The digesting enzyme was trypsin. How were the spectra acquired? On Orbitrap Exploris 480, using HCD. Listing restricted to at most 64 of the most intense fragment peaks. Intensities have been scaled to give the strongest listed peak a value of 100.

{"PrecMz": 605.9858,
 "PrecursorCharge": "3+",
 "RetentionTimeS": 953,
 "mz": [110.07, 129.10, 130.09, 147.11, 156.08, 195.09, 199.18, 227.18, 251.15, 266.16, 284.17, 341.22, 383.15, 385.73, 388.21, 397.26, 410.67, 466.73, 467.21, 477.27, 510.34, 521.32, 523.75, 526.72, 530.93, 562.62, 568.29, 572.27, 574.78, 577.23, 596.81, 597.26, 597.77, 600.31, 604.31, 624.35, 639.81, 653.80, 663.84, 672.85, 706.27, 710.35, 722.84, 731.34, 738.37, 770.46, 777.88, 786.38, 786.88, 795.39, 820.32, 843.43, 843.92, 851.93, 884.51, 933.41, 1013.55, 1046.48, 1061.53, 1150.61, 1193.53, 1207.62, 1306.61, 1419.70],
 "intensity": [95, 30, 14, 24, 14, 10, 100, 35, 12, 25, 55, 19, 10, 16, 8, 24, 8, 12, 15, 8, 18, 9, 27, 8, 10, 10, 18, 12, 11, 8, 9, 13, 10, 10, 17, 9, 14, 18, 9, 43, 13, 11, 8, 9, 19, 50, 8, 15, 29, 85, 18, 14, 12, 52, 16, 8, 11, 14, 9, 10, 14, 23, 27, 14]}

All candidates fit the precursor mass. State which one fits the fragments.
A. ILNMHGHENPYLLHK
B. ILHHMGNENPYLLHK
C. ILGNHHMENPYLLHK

Answer: A (ILNMHGHENPYLLHK).

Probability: 0.99
Fragment annotation: {"Imm-H": 110.07, "y1-H2O": 129.10, "y1-NH3": 130.09, "y1": 147.11, "internal-HG": 195.09, "a2": 199.18, "b2": 227.18, "internal-LH": 251.15, "y2-H2O": 266.16, "y2": 284.17, "b3": 341.22, "internal-NMH": 383.15, "y6^2+": 385.73, "y3": 397.26, "b8^2+": 466.73, "y4": 510.34, "b9^2+": 523.75, "y14^3+": 568.29, "b10^2+": 572.27, "p-NH3^3+": 600.31, "y10^2+": 604.31, "internal-PYLLH": 624.35, "b11^2+": 653.80, "y11-H2O^2+": 663.84, "y11^2+": 672.85, "b12^2+": 710.35, "y12^2+": 738.37, "y6": 770.46, "b7-NH3": 786.38, "y13-NH3^2+": 786.88, "y13^2+": 795.39, "y14^2+": 851.93, "y7": 884.51, "y8": 1013.55, "b9": 1046.48, "y9": 1150.61, "y10": 1207.62, "b11": 1306.61, "b12": 1419.70}